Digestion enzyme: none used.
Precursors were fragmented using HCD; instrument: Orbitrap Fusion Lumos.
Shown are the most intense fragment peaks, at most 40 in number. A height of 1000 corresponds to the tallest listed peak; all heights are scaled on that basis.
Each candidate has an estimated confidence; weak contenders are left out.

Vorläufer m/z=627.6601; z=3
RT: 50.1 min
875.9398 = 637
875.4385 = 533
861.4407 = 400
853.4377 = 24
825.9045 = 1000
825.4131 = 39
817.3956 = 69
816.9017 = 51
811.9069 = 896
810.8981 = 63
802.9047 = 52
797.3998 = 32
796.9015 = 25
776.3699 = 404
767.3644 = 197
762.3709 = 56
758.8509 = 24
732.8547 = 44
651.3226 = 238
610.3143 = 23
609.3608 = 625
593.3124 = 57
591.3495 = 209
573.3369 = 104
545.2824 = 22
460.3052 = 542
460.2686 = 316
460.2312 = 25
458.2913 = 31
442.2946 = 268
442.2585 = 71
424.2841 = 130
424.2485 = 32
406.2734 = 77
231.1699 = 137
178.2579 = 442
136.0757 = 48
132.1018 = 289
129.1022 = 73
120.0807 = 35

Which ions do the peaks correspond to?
{"132.1018": "y1", "231.1699": "y2", "802.9047": "y13++", "545.2824": "b8++", "651.3226": "b10++", "732.8547": "b11++", "776.3699": "b12++", "825.9045": "b13++", "875.4385": "b14++", "767.3644": "b12-H2O++", "816.9017": "b13-H2O++", "817.3956": "b13-NH3++", "136.0757": "immonium Y", "875.9398": "b14++ iso1"}

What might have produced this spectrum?
LYEYARRHPDYSVVL (confident, 99%)

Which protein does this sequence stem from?
Albumin (ALB, P02768), residues 355 to 369.

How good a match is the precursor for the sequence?
Error +0.2 ppm vs. calculated m/z 627.6600.

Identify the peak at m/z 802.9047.
What appears at m/z 802.9047 is y13++, namely the last 13 residues (EYARRHPDYSVVL), charge 2+.

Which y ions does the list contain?
y1, y2 and y13.